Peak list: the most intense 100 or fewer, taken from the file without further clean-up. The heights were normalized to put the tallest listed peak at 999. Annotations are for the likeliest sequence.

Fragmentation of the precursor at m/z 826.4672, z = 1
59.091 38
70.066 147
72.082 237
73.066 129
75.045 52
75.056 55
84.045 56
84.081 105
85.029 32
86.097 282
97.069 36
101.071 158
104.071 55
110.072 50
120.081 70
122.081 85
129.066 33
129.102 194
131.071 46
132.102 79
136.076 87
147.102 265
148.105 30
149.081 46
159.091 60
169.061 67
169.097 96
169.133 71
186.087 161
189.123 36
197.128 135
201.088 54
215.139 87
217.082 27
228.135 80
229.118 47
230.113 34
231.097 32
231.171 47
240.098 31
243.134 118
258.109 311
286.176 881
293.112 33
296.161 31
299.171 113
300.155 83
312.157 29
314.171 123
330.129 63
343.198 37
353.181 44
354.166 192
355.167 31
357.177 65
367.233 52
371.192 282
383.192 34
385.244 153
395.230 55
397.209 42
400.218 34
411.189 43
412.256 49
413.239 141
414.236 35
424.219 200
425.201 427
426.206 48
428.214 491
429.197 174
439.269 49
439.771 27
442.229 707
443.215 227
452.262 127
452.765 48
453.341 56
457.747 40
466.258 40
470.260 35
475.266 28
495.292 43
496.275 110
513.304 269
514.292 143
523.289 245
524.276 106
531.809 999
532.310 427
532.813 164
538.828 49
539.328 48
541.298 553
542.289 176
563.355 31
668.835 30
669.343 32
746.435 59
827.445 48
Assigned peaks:
189.123	y2
286.176	y3
385.244	y4
258.109	b2
371.192	b3
442.229	b4
541.298	b5
367.233	y4-H2O
424.219	b4-H2O
425.201	b4-NH3
523.289	b5-H2O
524.276	b5-NH3
101.071	a1
230.113	a2
343.198	a3
414.236	a4
513.304	a5
296.161	int. EIA-H2O
314.171	int. EIA
413.239	int. EIAV
70.066	imm(P)
72.082	imm(V)
84.045	imm(E-H2O)
86.097	imm(L/I)
426.206	b4-NH3 iso1
Proposed peptides:
  QEIAVPVA (0.95)
Error: +0.4 ppm
Species: Homo sapiens
Precursor neutral mass: 825.460 Da

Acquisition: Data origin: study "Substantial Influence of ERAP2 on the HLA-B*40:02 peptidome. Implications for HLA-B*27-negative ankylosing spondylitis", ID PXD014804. The sample was prepared from Homo sapiens. The sample: strain: HMy2.C1R transfected with HLA-B*40:02; material: B lymphoblastoid cells; extract: HLA class I-bound peptides (W6/32 immunoaffinity, acid elution). Protease: none. Instrument used: Q Exactive. Fragmentation used: HCD.